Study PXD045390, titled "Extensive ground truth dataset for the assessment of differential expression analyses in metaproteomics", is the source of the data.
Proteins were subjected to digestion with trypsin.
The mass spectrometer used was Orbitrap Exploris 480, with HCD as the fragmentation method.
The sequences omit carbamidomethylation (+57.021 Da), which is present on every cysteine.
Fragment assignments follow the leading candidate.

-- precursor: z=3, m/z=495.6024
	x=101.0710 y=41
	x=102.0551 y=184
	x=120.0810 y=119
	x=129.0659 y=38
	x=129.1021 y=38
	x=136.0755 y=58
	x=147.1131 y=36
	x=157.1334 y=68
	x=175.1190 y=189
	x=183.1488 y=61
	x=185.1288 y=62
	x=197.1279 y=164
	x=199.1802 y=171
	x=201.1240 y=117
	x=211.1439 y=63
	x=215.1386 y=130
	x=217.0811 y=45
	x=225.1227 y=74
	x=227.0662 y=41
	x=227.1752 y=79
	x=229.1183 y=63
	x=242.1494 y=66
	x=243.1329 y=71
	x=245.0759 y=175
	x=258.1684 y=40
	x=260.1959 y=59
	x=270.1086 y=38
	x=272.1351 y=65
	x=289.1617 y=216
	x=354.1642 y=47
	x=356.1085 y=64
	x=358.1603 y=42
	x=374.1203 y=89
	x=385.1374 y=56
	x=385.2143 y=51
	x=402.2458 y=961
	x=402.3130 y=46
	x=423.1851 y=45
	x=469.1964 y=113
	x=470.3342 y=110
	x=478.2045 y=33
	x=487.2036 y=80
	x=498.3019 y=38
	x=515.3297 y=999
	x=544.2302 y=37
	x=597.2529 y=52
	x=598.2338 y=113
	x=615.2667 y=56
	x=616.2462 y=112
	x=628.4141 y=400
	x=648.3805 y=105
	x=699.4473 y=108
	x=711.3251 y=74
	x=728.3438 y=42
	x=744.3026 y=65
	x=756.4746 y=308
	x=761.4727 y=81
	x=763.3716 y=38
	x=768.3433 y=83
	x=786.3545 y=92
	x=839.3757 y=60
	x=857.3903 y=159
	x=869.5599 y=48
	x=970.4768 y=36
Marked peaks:
175.1190  y1+
289.1617  y2+
402.2458  y3+
515.3297  y4+
258.1684  y4++
628.4141  y5+
699.4473  y6+
756.4746  y7+
869.5599  y8+
243.1329  b2+
487.2036  b4+
616.2462  b5+
786.3545  b7+
857.3903  b8+
970.4768  b9+
272.1351  y2-NH3+
498.3019  y4-NH3+
225.1227  b2-H2O+
354.1642  b3-H2O+
469.1964  b4-H2O+
598.2338  b5-H2O+
711.3251  b6-H2O+
768.3433  b7-H2O+
839.3757  b8-H2O+
102.0551  a1+
215.1386  a2+
101.0710  int GA-CO
129.0659  int GA
157.1334  int AL-CO
185.1288  int AL
199.1802  int LL-CO
217.0811  int ED-CO
227.0662  int ED-H2O
227.1752  int LL
242.1494  int LGA
245.0759  int ED
356.1085  int EDE-H2O
358.1603  int LED
374.1203  int EDE
Likeliest peptide: ELEDELGALLLNR
Certainty: secure
Could also be: none
Molecular formula: C64H109N17O23; Error: -1.9 ppm; Explained intensity: 78%; Bonds covered: 10 of 12; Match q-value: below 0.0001; Neutral mass: 1483.785 Da; Order taken from the database: E1-L2, E3-D4